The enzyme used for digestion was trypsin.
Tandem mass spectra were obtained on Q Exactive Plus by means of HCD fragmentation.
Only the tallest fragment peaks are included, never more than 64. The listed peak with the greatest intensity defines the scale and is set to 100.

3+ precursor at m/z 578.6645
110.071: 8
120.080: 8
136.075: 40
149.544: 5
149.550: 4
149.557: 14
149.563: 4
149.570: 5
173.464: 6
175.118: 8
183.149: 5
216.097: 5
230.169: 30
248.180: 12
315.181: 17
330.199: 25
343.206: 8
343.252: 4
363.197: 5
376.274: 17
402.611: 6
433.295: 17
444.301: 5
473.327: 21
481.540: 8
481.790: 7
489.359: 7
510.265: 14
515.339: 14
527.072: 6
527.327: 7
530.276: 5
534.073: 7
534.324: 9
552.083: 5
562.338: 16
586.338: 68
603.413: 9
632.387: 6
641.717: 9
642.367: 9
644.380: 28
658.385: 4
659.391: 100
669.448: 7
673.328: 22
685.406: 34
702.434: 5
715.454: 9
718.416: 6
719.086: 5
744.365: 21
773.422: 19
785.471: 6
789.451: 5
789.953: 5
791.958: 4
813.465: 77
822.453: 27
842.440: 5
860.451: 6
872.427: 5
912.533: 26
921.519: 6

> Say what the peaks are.
m/z 376.27: y1
m/z 562.34: y2
m/z 659.39: y3
m/z 330.20: y3²⁺
m/z 822.45: y4
m/z 921.52: y5
m/z 586.34: b4
m/z 685.41: b5
m/z 813.47: b6
m/z 912.53: b7
m/z 642.37: y3-NH3
m/z 785.47: a6
m/z 136.08: immonium Y
m/z 230.17: cleaved tag

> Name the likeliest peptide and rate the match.
(tmt)-ALGDVQVYPE(cam)K(tmt), 90%

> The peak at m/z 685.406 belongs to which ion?
The signal at m/z 685.406 corresponds to b5, namely the first 5 residues (ALGDV), charge 1+.

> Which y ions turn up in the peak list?
y1, y2, y3, y4 and y5.

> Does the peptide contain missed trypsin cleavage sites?
None.

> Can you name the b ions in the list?
b4, b5, b6 and b7.